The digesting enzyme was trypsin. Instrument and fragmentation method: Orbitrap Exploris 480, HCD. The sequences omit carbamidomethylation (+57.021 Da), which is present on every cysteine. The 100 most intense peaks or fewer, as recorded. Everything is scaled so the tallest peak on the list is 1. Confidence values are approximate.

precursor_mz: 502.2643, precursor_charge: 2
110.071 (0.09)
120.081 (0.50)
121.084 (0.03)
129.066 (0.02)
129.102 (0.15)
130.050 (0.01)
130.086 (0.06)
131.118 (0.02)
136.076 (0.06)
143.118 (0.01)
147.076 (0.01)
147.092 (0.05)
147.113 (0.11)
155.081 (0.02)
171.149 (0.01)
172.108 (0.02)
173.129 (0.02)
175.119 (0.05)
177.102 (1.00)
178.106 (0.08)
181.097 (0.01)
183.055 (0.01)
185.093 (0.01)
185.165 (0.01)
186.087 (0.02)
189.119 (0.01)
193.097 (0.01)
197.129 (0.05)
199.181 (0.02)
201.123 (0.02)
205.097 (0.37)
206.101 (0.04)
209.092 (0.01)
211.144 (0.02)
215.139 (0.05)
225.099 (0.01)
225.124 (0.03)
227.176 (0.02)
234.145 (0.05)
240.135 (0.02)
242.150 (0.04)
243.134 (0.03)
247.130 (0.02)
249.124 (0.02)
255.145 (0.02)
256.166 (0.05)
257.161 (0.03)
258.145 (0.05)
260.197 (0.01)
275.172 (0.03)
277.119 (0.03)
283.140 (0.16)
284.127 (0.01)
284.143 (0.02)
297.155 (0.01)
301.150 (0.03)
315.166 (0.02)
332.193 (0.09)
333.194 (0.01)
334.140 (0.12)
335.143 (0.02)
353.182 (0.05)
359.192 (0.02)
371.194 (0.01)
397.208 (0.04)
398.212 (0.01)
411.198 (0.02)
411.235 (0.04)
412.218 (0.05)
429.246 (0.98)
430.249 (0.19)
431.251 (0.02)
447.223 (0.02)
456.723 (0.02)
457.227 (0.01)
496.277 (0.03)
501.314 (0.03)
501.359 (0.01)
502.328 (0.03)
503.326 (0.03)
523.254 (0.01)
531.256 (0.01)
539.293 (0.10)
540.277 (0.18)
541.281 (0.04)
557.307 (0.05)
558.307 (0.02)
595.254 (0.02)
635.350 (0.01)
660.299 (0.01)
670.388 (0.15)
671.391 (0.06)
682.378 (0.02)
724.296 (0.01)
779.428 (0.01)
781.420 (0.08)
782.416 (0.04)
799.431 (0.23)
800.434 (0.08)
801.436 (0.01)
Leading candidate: GFELQPGQK
Match confidence: 0.99
Molecular formula: C45H70N12O14 | Theoretical neutral mass: 1002.5134 Da | Error: +0.6 ppm | Explained intensity: 80% | Backbone bonds with an ion: 7 of 8 | Observed mass: 1002.514 Da
Marked peaks:
m/z 120.08: Imm-F
m/z 121.08: Imm-F M+1
m/z 129.10: y1-H2O
m/z 130.09: y1-NH3
m/z 147.11: y1
m/z 155.08: internal PG
m/z 177.10: a2
m/z 178.11: a2 M+1
m/z 186.09: internal GQ
m/z 205.10: b2
m/z 206.10: b2 M+1
m/z 215.14: internal EL-CO
m/z 225.12: internal EL-H2O
m/z 242.15: internal LQ
m/z 243.13: internal EL
m/z 249.12: internal FE-CO
m/z 257.16: y2-H2O
m/z 258.15: y2-NH3
m/z 275.17: y2
m/z 277.12: internal FE
m/z 283.14: internal QPG
m/z 284.14: internal QPG M+1
m/z 315.17: y3-NH3
m/z 332.19: y3
m/z 333.19: y3 M+1
m/z 334.14: b3
m/z 335.14: b3 M+1
m/z 353.18: internal ELQ-H2O
m/z 371.19: internal ELQ
m/z 411.20: internal QPGQ
m/z 411.24: y4-H2O
m/z 412.22: y4-NH3
m/z 429.25: y4
m/z 430.25: y4 M+1
m/z 431.25: y4 M+2
m/z 447.22: b4
m/z 540.28: y5-NH3
m/z 541.28: y5-NH3 M+1
m/z 557.31: y5
m/z 558.31: y5 M+1
m/z 670.39: y6
m/z 671.39: y6 M+1
m/z 781.42: y7-H2O
m/z 799.43: y7
m/z 800.43: y7 M+1
m/z 801.44: y7 M+2